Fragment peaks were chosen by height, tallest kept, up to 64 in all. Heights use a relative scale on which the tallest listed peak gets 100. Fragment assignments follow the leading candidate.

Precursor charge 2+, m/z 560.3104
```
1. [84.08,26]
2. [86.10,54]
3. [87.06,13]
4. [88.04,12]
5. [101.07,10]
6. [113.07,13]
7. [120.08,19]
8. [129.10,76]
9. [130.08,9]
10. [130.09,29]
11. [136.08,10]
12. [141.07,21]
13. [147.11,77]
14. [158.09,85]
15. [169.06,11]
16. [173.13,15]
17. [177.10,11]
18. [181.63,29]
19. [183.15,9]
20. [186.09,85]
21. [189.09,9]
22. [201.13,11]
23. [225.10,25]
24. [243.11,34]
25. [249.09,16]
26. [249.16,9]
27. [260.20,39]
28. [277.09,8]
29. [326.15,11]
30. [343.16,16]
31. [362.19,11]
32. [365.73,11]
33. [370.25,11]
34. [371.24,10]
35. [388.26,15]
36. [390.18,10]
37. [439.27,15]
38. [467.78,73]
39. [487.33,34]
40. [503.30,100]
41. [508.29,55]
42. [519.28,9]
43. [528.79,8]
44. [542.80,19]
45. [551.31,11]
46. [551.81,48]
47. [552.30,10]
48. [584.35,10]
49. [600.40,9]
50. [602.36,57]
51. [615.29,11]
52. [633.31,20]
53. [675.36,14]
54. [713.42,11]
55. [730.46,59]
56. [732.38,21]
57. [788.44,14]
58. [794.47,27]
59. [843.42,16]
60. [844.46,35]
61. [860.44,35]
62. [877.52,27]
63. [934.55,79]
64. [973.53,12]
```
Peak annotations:
y9²⁺	503.30
a2	158.09
b2	186.09
y8	934.55
y1	147.11
y1-H2O	129.10
y8²⁺	467.78
y6	730.46
y5	602.36
Imm-L/I	86.10
prec-NH3²⁺	551.81
y2	260.20
b8	860.44
b3	243.11
y4	487.33
y1-NH3	130.09
y7	877.52
Imm-K-NH3	84.08
b3-H2O	225.10
b7	732.38
b6	633.31
Imm-F	120.08
b8-NH3	843.42
y7²⁺	439.27
y3	388.26
a1	87.06
Imm-D	88.04
b9	973.53
a4	362.19
prec-H2O²⁺	551.31
b6-H2O	615.29
y6-NH3	713.42
y3-H2O	370.25
y6²⁺	365.73
b2-NH3	169.06
y3-NH3	371.24
y5-H2O	584.35
b4	390.18
Imm-Q	101.07
Likeliest peptide: NAGFKDVQLK 0.99
Chemical formula: C50H82N14O15
Theoretical neutral mass: 1118.6084 Da
Precursor mass error: -1.9 ppm
Share of listed intensity explained: 77%
Measured neutral mass: 1118.606 Da
Order not fixed by the main ion series: none

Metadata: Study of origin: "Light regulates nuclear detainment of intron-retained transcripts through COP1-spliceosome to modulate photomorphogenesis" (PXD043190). organism=Arabidopsis thaliana. Conditions of this sample: genotype: DCS1 overexpression (YFP tag); treatment: immunoprecipitation bait DCS1 (YFP tag). The protease used was trypsin. Precursors were fragmented using HCD; instrument: Orbitrap Fusion.